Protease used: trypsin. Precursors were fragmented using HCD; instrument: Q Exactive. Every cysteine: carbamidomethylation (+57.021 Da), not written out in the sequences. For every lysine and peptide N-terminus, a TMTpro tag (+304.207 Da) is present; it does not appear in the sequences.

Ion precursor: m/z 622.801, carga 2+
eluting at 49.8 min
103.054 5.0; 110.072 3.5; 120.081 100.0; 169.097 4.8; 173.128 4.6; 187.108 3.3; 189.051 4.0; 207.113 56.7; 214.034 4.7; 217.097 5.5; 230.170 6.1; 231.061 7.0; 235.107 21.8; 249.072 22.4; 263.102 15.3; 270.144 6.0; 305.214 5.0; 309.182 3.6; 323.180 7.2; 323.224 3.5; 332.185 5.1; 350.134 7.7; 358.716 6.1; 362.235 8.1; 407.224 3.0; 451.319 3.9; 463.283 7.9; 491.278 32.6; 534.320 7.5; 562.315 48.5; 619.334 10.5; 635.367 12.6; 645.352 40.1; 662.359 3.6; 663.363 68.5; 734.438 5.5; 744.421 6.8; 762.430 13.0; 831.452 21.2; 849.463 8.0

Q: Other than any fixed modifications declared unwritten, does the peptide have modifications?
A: No modification to report.

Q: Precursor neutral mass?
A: The m/z less the proton mass (1.00728), all multiplied by 2, is 1243.587 Da.

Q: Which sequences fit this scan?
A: GEATVSFDD [0.99]

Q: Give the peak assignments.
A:
F immonium: 120.081
internal VS-H2O: 169.097
internal VS: 187.108
internal SF-CO: 207.113
internal SF-H2O: 217.097
y2-H2O+: 231.061
internal SF: 235.107
y2+: 249.072
internal FD: 263.102
tag ion: 305.214
internal SFD: 350.134
b1+: 362.235
a2+: 463.283
b2+: 491.278
a3+: 534.320
b3+: 562.315
a4+: 635.367
b4-H2O+: 645.352
b4+: 663.363
a5+: 734.438
b5-H2O+: 744.421
b5+: 762.430
b6-H2O+: 831.452
b6+: 849.463